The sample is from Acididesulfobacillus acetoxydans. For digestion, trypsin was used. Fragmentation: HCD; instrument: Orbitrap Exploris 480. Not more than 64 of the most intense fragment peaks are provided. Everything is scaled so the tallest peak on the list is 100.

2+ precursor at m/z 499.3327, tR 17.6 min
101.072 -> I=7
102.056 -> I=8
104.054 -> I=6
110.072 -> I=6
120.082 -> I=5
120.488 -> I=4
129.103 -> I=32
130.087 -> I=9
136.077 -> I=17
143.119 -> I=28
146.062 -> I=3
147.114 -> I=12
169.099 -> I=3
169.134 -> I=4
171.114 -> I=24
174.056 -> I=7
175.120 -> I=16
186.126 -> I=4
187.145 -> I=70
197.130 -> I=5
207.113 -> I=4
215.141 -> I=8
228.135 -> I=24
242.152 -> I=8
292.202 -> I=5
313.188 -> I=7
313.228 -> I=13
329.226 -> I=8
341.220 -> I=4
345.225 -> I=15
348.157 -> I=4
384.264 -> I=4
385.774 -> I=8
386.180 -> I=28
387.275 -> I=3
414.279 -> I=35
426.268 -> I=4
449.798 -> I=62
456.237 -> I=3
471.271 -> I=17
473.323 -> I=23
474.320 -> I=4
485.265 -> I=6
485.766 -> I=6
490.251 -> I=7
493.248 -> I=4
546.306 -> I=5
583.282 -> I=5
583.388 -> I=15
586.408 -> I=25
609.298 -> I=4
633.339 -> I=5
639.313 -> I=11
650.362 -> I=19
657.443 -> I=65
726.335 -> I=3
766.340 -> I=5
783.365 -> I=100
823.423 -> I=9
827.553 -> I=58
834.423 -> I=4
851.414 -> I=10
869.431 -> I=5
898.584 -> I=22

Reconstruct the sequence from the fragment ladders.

The precursor has m/z 499.3327 and charge 2+, which gives a neutral mass of 996.651 Da.

The y ladder begins at 19.018 (water plus a proton) and is read from the C-terminus:
y1 175.120: +156.102 = R
y3 345.225: +170.105 = a mass that would fit A + V, or G + L/I
y4 473.323: +128.098 = K
y5 586.408: +113.085 = L/I
y6 657.443: +71.035 = A
y8 827.553: +170.110 = a mass that would fit A + V, or G + L/I
y9 898.584: +71.031 = A
Remainder from the last y ion to MH+: 99.07 = V

b series (read from the N-terminus; start 1.007, a proton):
b2 171.114: +170.107 = a mass that would fit A + V, or G + L/I
b3 228.135: +57.021 = G
b4 341.220: +113.085 = L/I

Sequence with mass gaps: VAGLALK[170.105]R. I and L are not distinguished.

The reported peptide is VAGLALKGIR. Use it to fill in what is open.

170.105 = GI (calculated 170.106)
Calculated mass 996.644 Da; observed 996.651 Da.

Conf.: secure
Ion assignments: 657.443 (y6+), 449.798 (y9++), 827.553 (y8+), 414.279 (y8++), 143.119 (a2+), 586.408 (y5+), 228.135 (b3+), 171.114 (b2+), 473.323 (y4+), 898.584 (y9+), 175.120 (y1+), 345.225 (y3+), 313.228 (a4+), 329.226 (y6++), 242.152 (int. AGL), 385.774 (y7++), 313.188 (int. AGLA), 341.220 (b4+), 186.126 (int. KG)